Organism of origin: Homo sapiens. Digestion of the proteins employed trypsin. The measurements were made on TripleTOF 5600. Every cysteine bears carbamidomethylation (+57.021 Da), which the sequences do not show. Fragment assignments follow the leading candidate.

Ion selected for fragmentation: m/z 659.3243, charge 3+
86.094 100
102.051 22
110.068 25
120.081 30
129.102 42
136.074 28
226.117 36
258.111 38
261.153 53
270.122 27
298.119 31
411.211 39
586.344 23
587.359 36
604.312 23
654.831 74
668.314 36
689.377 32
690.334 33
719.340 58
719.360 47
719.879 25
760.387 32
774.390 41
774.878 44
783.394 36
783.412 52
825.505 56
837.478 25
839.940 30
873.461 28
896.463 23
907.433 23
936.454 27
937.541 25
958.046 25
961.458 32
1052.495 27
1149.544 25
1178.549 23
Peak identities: 261.153: y2 +NK; 690.334: y6; 654.831: y11++; 719.360: y12++ +E; 783.394: y13++ +Q; 298.119: b2 +[-17.0265]-QW; 411.211: b3 +L; 668.314: b5 +QE; 1052.495: b8 +IDR; 129.102: y1-H2O; 907.433: y8-NH3; 1178.549: y10-NH3; 774.390: y13-H2O++; 774.878: y13-NH3++; 270.122: a2; 258.111: internal QE; 86.094: immonium L/I; 136.074: immonium Y
Candidates: {"[-17.0265]-QWLQEIDRYASENVNK": 0.90}
Mods: cyclisation to pyroglutamate on the N-terminus
Calculated monoisotopic mass: 1974.9436 Da
Residues whose order the peaks leave open: Q1-W2, I6-R8, Y9-A10, S11-V14, N15-K16